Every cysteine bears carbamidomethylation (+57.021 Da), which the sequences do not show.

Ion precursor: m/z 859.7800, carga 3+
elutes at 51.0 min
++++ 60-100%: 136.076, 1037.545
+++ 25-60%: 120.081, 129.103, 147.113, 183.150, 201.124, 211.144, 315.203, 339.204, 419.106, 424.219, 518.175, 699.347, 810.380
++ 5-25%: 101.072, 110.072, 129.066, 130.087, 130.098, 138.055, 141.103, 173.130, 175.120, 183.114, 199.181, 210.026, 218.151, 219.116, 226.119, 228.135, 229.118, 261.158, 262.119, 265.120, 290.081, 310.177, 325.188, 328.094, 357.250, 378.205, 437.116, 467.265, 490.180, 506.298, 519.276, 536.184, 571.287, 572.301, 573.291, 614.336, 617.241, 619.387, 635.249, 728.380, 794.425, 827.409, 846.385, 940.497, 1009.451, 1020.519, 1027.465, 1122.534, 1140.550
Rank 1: ECM(ox)VVKTYLISSIPLQGAFNYK (0.90)
PTMs: oxidation on M3; Theoretical neutral mass: 2576.3019 Da; Share of listed intensity explained: 75%; Bonds covered: 14 of 21; Measured neutral mass: 2576.318 Da; Residues the ladder does not order: E1-C2, K6-Y8, I10-I13, G17-A18
Ion assignments:
1037.545  y9
136.076  Y immonium
120.081  F immonium
129.103  y1-H2O
183.150  int(IP-CO)
699.347  y6
147.113  y1
419.106  b3-H2O
810.380  y7-NH3
339.204  int(PLQ)
211.144  int(IP)
201.124  int(IS)
518.175  b4-H2O
424.219  y3
571.287  y4
130.087  y1-NH3
617.241  b5-H2O
506.298  int(KTYL)
827.409  y7
1140.550  b9
519.276  y9²⁺
635.249  b5
536.184  b4
1009.451  b8-H2O
1020.519  y9-NH3
310.177  y2
940.497  y8
290.081  b2
1122.534  b9-H2O
101.072  Q immonium
437.116  b3
183.114  int(IS-H2O)
467.265  int(PLQGA)
846.385  b7-H2O
378.205  int(TYL)
129.066  int(GA)
262.119  int(FN)
1027.465  b8
173.130  int(IS-CO)
265.120  int(TY)

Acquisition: organism=Homo sapiens. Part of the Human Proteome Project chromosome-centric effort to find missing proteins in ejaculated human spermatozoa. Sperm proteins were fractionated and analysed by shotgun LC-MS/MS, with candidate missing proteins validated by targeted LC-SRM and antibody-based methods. Enzymatic digestion was performed using trypsin. Note that fragmentation was by HCD.